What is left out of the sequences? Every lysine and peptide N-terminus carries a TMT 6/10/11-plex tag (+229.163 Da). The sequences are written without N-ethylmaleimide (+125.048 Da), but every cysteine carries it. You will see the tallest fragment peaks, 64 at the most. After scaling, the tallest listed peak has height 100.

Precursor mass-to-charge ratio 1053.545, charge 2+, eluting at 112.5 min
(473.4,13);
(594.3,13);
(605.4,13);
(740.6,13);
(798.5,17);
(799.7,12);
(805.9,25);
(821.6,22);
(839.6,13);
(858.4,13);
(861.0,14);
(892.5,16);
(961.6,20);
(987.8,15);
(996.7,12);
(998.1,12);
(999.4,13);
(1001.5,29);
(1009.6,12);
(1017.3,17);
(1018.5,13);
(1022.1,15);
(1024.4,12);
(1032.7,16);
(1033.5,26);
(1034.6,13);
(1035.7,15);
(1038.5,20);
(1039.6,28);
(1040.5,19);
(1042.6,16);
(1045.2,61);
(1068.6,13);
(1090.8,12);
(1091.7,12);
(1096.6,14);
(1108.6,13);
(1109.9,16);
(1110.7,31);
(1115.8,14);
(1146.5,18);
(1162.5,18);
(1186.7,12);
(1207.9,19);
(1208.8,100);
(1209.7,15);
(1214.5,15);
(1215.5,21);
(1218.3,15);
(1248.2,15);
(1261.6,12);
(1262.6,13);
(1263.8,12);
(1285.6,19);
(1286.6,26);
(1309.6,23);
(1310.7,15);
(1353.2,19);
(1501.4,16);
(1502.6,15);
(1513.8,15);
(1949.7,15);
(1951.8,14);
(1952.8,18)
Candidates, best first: {"DLFSEAFCTQFSK": "90%"}
Share of listed intensity explained: 12%
Cleavages seen: 5 of 12
Protein: Uncharacterized aarF domain-containing protein kinase 2 (Adck2, Q6NSR3)
Position in protein: 157-169
Protein's organism: Mus musculus
Neutral mass: 2105.075 Da
Ion assignments:
b(7): 1039.6
b(5) or y(5)-H2O: 821.6
y(8): 1285.6
b(7) iso1: 1040.5
b(6): 892.5
y(7): 1214.5
y(5): 839.6
b(3): 605.4

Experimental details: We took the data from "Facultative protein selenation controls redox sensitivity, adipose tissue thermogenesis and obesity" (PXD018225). Sample species: Mus musculus. For digestion, trypsin was used. Fragmentation: CID; instrument: LTQ Orbitrap Velos. Fragments were measured at unit resolution, so match them within 0.5 m/z.